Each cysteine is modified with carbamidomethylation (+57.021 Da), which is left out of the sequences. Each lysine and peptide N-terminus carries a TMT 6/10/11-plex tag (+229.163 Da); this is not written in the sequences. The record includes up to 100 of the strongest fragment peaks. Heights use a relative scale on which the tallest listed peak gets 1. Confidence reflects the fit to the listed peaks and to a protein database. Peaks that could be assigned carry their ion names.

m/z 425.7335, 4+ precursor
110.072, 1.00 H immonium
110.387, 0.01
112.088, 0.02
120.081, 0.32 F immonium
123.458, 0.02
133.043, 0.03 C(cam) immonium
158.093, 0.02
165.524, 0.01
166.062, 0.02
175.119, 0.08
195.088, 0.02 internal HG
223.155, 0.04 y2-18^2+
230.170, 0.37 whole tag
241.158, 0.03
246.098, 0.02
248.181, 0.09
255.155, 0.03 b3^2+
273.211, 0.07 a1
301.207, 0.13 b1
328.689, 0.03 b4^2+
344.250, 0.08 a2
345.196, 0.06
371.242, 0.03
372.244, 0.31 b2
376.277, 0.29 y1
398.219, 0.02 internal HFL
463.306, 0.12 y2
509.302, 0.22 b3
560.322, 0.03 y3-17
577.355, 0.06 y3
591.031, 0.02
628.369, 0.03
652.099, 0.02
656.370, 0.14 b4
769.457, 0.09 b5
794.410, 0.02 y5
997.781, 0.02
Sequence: AAHFLHGCNSK (high, 99%)
Elemental formula: C69[13C]8H120N20[15N]2O19S; Error: +1.1 ppm; Matched intensity: 87%; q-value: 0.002; From protein: Cell division cycle protein 23 homolog (CDC23, Q9UJX2); Organism: Homo sapiens; Precursor neutral mass: 1698.905 Da; Residues the ladder does not order: G7-C8

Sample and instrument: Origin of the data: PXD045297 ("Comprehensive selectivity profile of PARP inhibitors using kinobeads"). Material from Homo sapiens was analysed. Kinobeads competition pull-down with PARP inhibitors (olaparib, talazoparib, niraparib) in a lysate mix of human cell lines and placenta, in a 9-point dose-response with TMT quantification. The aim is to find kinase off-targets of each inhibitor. Recorded for this sample: material: lysate mix of HEK293, K-562, HepG2 cells and placenta; method: kinobeads pull-down, TMT labelled. Protease for the digest: trypsin.